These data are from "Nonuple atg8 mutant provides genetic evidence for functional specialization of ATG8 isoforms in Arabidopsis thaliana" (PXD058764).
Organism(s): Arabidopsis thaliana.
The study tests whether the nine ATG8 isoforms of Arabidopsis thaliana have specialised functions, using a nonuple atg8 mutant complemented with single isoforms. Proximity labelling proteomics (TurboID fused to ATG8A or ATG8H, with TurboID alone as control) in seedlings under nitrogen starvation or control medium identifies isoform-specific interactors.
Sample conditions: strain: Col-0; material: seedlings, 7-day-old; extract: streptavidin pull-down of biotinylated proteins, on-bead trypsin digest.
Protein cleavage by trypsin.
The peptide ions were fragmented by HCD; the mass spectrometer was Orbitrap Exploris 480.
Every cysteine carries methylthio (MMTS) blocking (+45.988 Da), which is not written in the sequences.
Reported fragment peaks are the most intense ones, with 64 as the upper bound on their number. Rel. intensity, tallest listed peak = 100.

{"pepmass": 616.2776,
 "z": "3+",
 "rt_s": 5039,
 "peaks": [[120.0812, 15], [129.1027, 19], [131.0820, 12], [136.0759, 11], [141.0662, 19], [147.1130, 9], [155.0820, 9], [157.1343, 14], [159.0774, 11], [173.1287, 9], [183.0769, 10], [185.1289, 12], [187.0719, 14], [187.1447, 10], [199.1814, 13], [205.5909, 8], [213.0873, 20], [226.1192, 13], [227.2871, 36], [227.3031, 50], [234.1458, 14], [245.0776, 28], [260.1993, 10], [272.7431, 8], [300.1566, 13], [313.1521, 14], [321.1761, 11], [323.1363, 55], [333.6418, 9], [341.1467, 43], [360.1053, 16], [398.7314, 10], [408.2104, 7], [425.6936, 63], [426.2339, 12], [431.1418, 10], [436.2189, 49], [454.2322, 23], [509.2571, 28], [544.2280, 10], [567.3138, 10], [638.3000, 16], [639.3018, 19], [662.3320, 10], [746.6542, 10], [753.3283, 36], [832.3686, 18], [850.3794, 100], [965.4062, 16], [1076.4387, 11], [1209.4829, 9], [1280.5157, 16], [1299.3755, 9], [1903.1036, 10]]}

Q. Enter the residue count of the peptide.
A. Peptide length = 18 residues.

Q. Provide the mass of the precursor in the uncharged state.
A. 1845.811 Da, i.e. (m/z − 1.00728) × 3.

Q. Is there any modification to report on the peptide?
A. Yes. Modification list: cyclisation to pyroglutamate on the N-terminus.

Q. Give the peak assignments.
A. y1 147.11, y2 234.15, y3 321.18, y4 408.21, y5 509.26, y6 638.30, y7 753.33, y8 850.38, y8(2+) 425.69, y9 965.41, y11 1209.48, y12 1280.52, b2 183.08, b4 341.15, b5 454.23, b6 567.31, y1-H2O 129.10, y8-H2O 832.37, y10-H2O 1076.44, b4-H2O 323.14, b5-H2O 436.22, a2 155.08, a3 226.12, a4 313.15, a5 426.23, internal AS-CO 131.08, internal AS-H2O 141.07, internal LA-CO 157.13, internal AS 159.08, internal LA 185.13, internal AD 187.07, internal DP 213.09, internal DE 245.08, internal LAD 300.16, internal DED 360.11, internal ADED 431.14

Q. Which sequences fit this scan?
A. (-17.03)-QAASLLADEDPDETSSSK
Confidence in the match: high, 99%